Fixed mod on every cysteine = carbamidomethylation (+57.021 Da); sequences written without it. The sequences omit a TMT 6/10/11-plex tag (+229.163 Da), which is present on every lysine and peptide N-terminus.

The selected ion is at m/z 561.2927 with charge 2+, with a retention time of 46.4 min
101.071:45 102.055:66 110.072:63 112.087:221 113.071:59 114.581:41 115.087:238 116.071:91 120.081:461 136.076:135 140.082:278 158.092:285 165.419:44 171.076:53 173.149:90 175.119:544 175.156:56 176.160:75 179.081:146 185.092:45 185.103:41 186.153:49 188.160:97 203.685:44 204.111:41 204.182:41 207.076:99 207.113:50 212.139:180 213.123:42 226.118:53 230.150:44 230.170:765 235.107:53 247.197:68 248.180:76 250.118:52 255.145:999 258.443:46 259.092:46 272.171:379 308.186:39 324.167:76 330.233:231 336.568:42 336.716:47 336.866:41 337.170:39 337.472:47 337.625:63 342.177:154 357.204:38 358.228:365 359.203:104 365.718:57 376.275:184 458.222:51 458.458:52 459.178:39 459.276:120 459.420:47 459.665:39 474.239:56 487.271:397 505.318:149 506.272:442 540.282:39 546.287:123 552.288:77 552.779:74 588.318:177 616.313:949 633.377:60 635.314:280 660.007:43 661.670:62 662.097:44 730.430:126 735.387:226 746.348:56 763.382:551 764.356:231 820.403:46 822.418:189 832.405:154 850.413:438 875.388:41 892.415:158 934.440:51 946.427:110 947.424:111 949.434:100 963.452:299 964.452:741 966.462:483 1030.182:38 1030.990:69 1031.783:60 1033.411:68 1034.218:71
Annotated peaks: imm Q = 101.071, imm E = 102.055, imm R-17 = 112.087, imm F = 120.081, y1-17 = 158.092, y1 = 175.119, internal SP = 185.092, internal FS-28 = 207.113, intact tag = 230.170, internal FS = 235.107, y2-17 = 255.145, internal EE = 259.092, y2 = 272.171, a1 = 330.233, y3-17 = 342.177, b1 = 358.228, y3 = 359.203, a2 = 459.276, b2 = 487.271, y4 = 506.272, precursor-18^2+ = 552.288, precursor-17^2+ = 552.779, a3 = 588.318, b3 = 616.313, y5 = 635.314, a4 = 735.387, b4-17 = 746.348, b4 = 763.382, y6 = 764.356, a5 = 822.418, b5-18 = 832.405, b5 = 850.413
Proposed peptide: QEEFSPR
ID confidence: 99%
Modified residues: only the fixed ones
Precursor mass error: -0.7 ppm
Share of listed intensity explained: 59%
Bonds covered: 6 of 6
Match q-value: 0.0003
Organism: Mus musculus
Order not shown by the fragments: none

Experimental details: Biological source: Mus musculus. The sample: material: primary lung fibroblasts; tmt channels: control, hypoosmotic, hyperosmotic, low temperature, high temperature (duplicates) mixed in one run. The enzyme used for digestion was trypsin. Instrument: Q Exactive; fragmentation: HCD.